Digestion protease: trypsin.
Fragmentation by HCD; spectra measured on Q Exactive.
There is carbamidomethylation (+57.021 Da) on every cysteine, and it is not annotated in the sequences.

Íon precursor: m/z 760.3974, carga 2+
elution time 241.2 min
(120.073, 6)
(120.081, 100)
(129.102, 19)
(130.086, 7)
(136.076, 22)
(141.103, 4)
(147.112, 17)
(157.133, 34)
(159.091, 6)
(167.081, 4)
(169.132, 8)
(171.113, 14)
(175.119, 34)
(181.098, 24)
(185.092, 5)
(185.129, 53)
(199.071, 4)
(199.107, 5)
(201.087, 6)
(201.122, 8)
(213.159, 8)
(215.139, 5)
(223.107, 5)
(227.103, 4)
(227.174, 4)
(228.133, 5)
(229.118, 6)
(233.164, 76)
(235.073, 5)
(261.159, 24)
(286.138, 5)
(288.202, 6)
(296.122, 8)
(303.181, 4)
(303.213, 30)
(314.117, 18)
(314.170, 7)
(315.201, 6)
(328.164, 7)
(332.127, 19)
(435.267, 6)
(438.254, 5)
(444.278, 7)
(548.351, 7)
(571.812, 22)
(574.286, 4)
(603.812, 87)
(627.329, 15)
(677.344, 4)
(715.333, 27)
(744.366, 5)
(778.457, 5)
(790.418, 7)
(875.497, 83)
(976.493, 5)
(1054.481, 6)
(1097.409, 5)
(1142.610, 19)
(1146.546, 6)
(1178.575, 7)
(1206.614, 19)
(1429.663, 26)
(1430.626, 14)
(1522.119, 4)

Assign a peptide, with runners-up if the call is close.
LAEPSM[+15.9949]PTELFLR
P(correct): 0.99

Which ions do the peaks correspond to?
120.081 [imm F], 157.133 [a2], 167.081 [int PS-H2O], 171.113 [int PT-CO], 175.119 [y1], 181.098 [int PT-H2O], 185.092 [int PS], 185.129 [b2], 199.107 [int PT], 201.087 [int AE], 227.103 [int EP], 233.164 [int LF-CO], 235.073 [int SM[+15.9949]], 261.159 [int LF], 288.202 [y2], 314.117 [int PSM[+15.9949]-H2O], 314.170 [b3], 332.127 [int PSM[+15.9949]], 435.267 [y3], 438.254 [y7++], 548.351 [y4], 571.812 [y10-CH4SO++], 603.812 [y10++], 778.457 [y6], 875.497 [y7], 1206.614 [y10]

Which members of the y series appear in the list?
y1, y2, y3, y4, y6, y7 and y10.

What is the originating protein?
Uncharacterized protein (TRIADDRAFT_63461, B3RIV0, Trichoplax adhaerens), residues 462 to 474.

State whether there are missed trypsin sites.
No missed sites.

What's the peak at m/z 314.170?
The peak at m/z 314.170 is b3: the first 3 residues (LAE), charge 1+.